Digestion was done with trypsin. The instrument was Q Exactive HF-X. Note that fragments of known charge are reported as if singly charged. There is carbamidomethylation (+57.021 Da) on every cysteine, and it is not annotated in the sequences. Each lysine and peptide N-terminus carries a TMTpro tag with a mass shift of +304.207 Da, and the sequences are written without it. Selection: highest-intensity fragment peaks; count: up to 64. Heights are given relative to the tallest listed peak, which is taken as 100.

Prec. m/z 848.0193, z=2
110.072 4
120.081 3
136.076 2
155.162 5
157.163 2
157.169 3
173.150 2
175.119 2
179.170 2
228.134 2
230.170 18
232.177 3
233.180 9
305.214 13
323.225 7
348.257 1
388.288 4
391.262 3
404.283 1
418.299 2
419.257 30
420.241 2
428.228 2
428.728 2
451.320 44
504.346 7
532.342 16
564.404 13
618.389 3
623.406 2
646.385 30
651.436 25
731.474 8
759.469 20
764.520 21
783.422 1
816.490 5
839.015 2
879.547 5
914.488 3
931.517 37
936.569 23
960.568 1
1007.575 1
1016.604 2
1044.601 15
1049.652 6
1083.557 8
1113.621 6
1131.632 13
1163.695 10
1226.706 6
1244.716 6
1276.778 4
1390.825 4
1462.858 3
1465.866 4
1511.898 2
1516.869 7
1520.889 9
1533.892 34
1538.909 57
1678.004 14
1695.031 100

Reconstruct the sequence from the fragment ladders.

The neutral mass of the precursor (m/z 848.0193, 2+) is 1694.024 Da.

Reading from the C-terminal end, the y series starts at water plus a proton (19.018):
y1 451.320: +432.302 = K(+304.21)
y2 564.404: +113.084 = L/I
y3 651.436: +87.032 = S
y4 764.520: +113.084 = L/I
y5 879.547: +115.027 = D
y6 936.569: +57.022 = G
y7 1049.652: +113.083 = L/I
y8 1163.695: +114.043 = N
y9 1276.778: +113.083 = L/I
The gap from the last y ion to the whole peptide (MH+) is 418.25, which corresponds to N with the terminal +304.21

b series, read from the N-terminus, starting from a proton (1.007):
b1 419.257: +418.250 = N with the terminal +304.21
b2 532.342: +113.085 = L/I
b3 646.385: +114.043 = N
b4 759.469: +113.084 = L/I
b5 816.490: +57.021 = G
b6 931.517: +115.027 = D
b7 1044.601: +113.084 = L/I
b8 1131.632: +87.031 = S
b9 1244.716: +113.084 = L/I
What remains between the final b ion and the whole peptide (MH+, less water)? 432.30 = K(+304.21)

The peptide that matches is NINIGDISIK, with a calculated mass of 1694.022 Da. The steps do not tell L from I, so the letters chosen there are not shown by the ladders.

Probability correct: 99%
Marked peaks:
451.320	y1
564.404	y2
651.436	y3
764.520	y4
879.547	y5
936.569	y6
1049.652	y7
1163.695	y8
1276.778	y9
419.257	b1
532.342	b2
646.385	b3
759.469	b4
816.490	b5
931.517	b6
1044.601	b7
1131.632	b8
1244.716	b9
914.488	b6-NH3
1113.621	b8-H2O
1226.706	b9-H2O
391.262	a1
504.346	a2
618.389	a3
731.474	a4
1016.604	a7
839.015	p-H2O++
1695.031	p
228.134	IN internal
305.214	intact tag